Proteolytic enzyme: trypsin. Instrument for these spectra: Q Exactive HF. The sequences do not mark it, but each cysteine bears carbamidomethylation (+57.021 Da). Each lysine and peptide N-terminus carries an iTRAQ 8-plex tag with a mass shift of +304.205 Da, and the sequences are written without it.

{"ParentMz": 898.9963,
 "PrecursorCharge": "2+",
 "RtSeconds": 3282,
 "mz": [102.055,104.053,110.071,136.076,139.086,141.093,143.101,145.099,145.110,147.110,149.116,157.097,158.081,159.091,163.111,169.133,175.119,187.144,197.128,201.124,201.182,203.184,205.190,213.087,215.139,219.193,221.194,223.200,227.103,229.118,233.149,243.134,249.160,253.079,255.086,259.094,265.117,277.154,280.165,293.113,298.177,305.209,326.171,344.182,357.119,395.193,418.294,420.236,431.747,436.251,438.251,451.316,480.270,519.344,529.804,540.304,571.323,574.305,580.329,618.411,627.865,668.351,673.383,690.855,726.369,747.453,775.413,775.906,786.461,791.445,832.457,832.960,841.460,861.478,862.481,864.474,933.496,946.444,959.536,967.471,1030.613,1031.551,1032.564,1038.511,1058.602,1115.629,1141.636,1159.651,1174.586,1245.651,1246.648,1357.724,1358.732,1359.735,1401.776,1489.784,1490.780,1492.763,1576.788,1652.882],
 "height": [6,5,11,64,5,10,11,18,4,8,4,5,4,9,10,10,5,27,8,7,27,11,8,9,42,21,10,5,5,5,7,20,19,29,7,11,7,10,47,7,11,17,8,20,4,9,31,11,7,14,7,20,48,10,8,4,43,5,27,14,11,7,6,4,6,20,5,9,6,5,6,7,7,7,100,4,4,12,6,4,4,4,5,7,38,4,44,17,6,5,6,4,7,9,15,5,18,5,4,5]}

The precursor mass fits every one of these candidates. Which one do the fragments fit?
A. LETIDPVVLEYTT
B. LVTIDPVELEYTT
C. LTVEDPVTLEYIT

It's C: LTVEDPVTLEYIT.

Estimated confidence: near certain, 99%
Interpreted peaks:
233.149  y2 +IT
418.294  b1 +L
519.344  b2 +T
618.411  b3 +V
747.453  b4 +E
862.481  b5 +D
959.536  b6 +P
1058.602  b7 +V
1159.651  b8 +T
1401.776  b10 +LE
102.055  y1-18
215.139  y2-18
1141.636  b8-18
1030.613  a7
280.165  internal PVT-18
298.177  internal PVT
326.171  internal TLE-18
344.182  internal TLE
540.304  internal PVTLE
136.076  Imm-Y